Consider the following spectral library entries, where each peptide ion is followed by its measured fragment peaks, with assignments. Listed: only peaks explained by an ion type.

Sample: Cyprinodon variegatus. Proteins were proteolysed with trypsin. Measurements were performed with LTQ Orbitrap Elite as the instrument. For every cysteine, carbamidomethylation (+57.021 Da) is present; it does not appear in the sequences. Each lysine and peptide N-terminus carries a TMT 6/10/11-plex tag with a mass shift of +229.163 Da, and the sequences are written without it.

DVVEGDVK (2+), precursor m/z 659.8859
230.170 999 tag ion
345.197 662 b1+
376.276 272 y1+
416.271 225 a2+
444.266 281 b2+
475.344 334 y2+
515.340 79 a3+
543.334 229 b3+
590.371 41 y3+
644.381 45 a4+
647.392 144 y4+
672.377 170 b4+
729.394 24 b5+
776.435 185 y5+
844.426 444 b6+
875.504 126 y6+
943.489 38 b7+
974.581 64 y7+
Conf.: secure, 99%

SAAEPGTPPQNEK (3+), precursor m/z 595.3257
230.170 999 tag ion
317.202 75 b1+
365.209 75 y4-H2O++
376.276 284 y1+
388.239 154 b2+
414.227 64 y5-NH3++
459.276 328 b3+
505.318 85 y2+
560.323 164 a4+
588.319 717 b4+
619.362 257 y3+
730.389 52 y4-NH3+
742.394 198 b6+
747.420 149 y4+
843.441 107 b7+
844.472 409 y5+
941.526 235 y6+
Conf.: secure, 99%

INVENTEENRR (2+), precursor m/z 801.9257
112.087 61 Imm-R-NH3
158.093 77 y1-NH3+
175.119 724 y1+
230.171 999 tag ion
315.260 363 a1+
343.255 209 b1+
428.238 77 y3-NH3+
429.303 45 a2+
457.297 264 b2+
528.374 108 a3+
556.366 123 b3+
685.408 146 b4+
799.451 143 b5+
900.506 64 b6+
1047.479 54 y8+
1243.566 155 y10-NH3+
1260.590 105 y10+
1602.845 232 precursor+
Conf.: secure, 99%

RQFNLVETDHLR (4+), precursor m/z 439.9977
102.054 43 Imm-E
110.071 196 Imm-H
120.081 64 Imm-F
158.092 23 y1-NH3+
175.119 149 y1+
223.155 27 int. HL-CO
225.098 12 int. DH-CO
230.170 35 tag ion
251.150 32 int. HL
253.093 46 int. DH
257.669 27 b2++
271.176 25 y2-NH3+
288.203 170 y2+
354.142 20 int. TDH
366.177 12 int. DHL
379.711 21 b4-NH3++
386.272 27 b1+
408.235 41 y3-NH3+
425.262 290 y3+
497.303 44 b2-NH3+
523.263 18 y4-NH3+
540.290 66 y4+
600.340 15 b8-H2O++
623.328 13 y5-H2O+
641.338 65 y5+
644.373 25 b3-NH3+
661.396 70 b3+
747.445 378 a4+
752.366 37 y6-H2O+
758.412 39 b4-NH3+
770.378 78 y6+
775.442 999 b4+
860.532 790 a5+
871.500 19 b5-NH3+
888.530 39 b5+
959.599 107 a6+
987.593 74 b6+
1088.641 32 a7+
1116.634 62 b7+
Conf.: secure, 99%

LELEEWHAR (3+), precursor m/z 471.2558
102.055 653 Imm-E
110.071 588 Imm-H
112.087 33 Imm-R-NH3
158.092 61 y1-NH3+
159.092 916 Imm-W
175.119 516 y1+
181.108 85 int. HA-CO
209.103 256 int. HA
215.139 34 int. EL-CO
229.130 113 y2-NH3+
230.170 404 tag ion
243.134 28 int. EL
246.156 508 y2+
296.151 38 int. WH-CO
315.260 269 a1+
324.145 157 int. WH
343.254 658 b1+
366.189 272 y3-NH3+
383.215 999 y3+
395.183 38 int. WHA
435.178 37 int. EWH-H2O
444.303 392 a2+
453.190 90 int. EWH
552.266 245 y4-NH3+
557.386 182 a3+
569.294 380 y4+
585.381 613 b3+
680.324 66 y5-H2O+
686.428 209 a4+
698.337 249 y5+
714.424 467 b4+
809.367 54 y6-H2O+
815.471 150 a5+
827.379 144 y6+
843.465 149 b5+
Conf.: secure, 99%